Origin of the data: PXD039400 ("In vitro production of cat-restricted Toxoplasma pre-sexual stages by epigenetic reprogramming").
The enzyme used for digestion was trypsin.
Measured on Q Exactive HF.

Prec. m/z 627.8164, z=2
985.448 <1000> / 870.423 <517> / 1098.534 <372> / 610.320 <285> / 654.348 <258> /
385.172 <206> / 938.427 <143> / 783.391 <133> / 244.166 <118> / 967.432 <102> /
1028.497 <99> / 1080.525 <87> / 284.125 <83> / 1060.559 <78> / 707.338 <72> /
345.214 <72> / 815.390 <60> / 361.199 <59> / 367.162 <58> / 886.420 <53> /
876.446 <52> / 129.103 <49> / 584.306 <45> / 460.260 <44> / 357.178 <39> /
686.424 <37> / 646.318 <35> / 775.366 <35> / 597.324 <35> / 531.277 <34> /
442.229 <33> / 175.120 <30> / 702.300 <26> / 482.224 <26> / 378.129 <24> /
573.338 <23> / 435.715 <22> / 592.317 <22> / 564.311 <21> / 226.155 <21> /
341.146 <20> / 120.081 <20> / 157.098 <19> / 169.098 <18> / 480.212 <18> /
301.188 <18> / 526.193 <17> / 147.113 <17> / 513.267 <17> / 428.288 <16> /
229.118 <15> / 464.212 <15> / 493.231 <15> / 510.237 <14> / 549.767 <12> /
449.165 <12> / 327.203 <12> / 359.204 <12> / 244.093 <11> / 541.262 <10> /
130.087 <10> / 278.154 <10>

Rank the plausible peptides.
GVIDSEGHVWR
Match confidence: 0.99

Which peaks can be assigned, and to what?
175.120 (y1), 361.199 (y2), 597.324 (y4), 654.348 (y5), 783.391 (y6), 870.423 (y7), 435.715 (y7^2), 985.448 (y8), 493.231 (y8^2), 1098.534 (y9), 549.767 (y9^2), 157.098 (b2), 967.432 (y8-H2O), 541.262 (y9-NH3^2), 129.103 (a2), 229.118 (int ID)

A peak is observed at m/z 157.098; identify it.
For m/z 157.098, the assignment is b2: the first 2 residues (GV), charge 1+.

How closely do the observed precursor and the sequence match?
Error in ppm: +2.4 (calculated m/z 627.8149).

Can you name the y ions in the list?
y1, y2, y4, y5, y6, y7, y8 and y9.